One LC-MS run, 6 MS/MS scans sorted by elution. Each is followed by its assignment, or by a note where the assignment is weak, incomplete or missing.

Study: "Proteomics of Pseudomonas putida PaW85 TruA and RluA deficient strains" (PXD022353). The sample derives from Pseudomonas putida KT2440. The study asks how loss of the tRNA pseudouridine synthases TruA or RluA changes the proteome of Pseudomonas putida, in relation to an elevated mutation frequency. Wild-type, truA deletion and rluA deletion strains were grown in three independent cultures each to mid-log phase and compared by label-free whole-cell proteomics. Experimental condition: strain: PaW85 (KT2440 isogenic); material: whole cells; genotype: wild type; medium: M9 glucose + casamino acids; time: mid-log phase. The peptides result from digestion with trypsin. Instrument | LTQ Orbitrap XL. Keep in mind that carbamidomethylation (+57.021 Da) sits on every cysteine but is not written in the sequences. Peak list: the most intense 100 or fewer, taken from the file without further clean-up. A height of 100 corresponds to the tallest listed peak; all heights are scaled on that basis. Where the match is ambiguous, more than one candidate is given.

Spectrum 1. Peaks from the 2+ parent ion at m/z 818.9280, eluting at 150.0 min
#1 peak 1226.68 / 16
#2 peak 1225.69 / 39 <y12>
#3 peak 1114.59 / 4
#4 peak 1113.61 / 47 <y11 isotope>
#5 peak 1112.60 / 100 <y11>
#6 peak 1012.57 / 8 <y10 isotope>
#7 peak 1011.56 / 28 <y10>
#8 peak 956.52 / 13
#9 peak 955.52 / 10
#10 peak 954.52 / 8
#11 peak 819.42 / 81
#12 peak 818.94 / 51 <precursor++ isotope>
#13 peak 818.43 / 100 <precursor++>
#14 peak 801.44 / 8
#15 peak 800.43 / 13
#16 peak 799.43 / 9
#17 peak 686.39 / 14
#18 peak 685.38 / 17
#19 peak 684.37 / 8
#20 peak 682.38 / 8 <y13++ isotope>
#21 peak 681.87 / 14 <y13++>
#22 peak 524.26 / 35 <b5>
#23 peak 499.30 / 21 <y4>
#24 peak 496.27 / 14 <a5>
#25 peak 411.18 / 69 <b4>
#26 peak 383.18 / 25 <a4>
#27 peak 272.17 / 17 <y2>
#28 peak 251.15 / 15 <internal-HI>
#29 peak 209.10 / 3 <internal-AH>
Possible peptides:
  AMAHITGGGLLDNIPR picked at isotope +1: 0.80

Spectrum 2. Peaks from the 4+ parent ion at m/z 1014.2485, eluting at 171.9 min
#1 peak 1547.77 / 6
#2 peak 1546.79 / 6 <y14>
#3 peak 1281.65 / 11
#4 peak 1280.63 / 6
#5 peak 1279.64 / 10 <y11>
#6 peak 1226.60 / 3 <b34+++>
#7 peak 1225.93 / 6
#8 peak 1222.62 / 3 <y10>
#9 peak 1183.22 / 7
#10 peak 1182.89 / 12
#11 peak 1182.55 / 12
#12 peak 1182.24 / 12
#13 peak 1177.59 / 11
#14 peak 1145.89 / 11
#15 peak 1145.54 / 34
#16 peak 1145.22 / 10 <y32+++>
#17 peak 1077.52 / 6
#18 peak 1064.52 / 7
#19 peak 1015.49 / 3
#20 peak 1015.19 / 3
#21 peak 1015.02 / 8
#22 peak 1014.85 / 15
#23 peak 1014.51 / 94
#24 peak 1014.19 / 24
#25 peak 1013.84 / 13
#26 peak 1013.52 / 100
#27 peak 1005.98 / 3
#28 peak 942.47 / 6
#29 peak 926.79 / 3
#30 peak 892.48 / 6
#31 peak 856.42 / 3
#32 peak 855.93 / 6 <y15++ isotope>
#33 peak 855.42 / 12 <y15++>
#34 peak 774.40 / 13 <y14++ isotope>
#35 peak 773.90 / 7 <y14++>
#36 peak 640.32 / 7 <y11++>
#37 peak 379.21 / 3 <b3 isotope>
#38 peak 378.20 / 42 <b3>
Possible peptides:
  TYLLQDQDGQITDAHSISAGLDYPGIGPEHAYLHEVK picked at isotope +2: 0.45
  TYLLQDEDGQITDAHSISAGLDYPGIGPEHAYLHEVK picked at isotope +1: 0.15

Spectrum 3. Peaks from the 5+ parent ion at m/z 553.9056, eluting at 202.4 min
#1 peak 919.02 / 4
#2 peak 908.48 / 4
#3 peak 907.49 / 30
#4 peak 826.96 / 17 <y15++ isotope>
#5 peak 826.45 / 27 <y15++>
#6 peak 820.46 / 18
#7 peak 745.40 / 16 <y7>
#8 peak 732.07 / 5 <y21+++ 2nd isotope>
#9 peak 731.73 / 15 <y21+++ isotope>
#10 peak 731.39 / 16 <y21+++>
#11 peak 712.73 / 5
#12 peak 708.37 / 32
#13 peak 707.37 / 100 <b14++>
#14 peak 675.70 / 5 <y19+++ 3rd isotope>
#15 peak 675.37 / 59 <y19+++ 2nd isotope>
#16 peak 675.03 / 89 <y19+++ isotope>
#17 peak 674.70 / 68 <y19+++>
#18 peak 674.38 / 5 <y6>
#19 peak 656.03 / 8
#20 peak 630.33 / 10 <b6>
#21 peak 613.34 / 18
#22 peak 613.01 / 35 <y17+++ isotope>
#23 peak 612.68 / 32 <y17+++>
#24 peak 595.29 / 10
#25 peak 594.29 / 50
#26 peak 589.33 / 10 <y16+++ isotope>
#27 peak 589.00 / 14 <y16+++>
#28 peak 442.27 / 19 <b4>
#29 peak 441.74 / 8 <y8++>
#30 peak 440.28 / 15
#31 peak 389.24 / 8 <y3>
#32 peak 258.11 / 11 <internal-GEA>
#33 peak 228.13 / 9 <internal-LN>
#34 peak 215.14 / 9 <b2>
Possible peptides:
  ITLNMGLGEAIGDKKVIEHAVADLEK picked at isotope +1: 0.99
Calculated monoisotopic mass: 2763.4841 Da

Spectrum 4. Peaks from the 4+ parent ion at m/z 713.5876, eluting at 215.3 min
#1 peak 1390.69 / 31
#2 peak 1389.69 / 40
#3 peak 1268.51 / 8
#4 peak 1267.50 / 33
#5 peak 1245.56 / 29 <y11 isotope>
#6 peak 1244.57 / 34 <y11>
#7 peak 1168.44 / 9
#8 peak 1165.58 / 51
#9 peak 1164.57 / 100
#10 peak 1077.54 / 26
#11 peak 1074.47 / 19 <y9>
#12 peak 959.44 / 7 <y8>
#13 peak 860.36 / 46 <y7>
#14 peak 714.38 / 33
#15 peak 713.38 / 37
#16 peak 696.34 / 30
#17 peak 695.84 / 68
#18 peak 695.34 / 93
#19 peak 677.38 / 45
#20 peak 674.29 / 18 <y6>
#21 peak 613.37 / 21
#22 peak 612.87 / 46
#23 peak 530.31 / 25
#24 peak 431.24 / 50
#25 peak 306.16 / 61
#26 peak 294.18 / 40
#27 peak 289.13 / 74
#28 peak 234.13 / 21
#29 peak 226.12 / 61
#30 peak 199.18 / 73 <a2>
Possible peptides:
  LLDGIEDHVDDDGVLGLDVWMSHGDK picked at isotope +1: 0.60

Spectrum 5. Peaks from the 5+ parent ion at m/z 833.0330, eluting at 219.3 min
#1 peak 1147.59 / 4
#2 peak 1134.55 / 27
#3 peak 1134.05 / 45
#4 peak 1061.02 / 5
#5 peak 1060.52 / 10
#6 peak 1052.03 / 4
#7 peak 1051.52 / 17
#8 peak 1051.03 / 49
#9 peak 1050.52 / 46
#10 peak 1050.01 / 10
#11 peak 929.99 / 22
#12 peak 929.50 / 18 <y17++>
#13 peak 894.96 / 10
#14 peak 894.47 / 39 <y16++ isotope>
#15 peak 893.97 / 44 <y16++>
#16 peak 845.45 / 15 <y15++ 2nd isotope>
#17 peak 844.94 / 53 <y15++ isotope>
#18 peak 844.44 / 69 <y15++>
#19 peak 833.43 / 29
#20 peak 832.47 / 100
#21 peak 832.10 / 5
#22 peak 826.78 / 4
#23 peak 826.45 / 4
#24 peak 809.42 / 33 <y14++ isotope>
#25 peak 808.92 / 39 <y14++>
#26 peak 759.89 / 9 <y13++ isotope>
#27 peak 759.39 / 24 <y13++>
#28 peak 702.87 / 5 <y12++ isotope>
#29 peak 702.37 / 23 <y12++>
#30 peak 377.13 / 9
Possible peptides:
  TAEGQDYLVVATTRPETLLGDAAVAVNPNDERYQALIGK picked at isotope +2: 0.60

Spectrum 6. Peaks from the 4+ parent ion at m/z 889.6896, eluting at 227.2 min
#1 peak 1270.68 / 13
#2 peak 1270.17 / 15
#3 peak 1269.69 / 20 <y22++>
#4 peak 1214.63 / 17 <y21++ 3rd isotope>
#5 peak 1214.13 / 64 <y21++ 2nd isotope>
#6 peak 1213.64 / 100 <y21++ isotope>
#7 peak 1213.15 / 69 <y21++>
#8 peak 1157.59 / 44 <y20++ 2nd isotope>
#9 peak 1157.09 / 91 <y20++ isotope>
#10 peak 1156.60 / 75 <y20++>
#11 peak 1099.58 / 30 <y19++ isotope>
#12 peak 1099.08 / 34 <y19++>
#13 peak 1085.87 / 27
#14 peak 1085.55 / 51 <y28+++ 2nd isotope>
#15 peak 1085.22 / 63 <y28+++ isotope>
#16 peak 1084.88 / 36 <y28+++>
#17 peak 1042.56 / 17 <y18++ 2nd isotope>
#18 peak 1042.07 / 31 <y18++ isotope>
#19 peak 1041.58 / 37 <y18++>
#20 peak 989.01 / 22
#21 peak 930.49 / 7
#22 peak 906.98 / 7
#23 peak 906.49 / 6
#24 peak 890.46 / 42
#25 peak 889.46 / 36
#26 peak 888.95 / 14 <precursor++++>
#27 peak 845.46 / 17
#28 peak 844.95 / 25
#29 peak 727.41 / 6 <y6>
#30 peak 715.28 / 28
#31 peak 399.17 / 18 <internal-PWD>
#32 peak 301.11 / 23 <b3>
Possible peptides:
  DGQPWDANMILDDGGDLTELLHKKYPQVLDR picked at isotope +3: 0.35
  DGQPWDAN[Deamidated]MILDDGGDLTELLHKKYPQVLDR picked at isotope +2: 0.25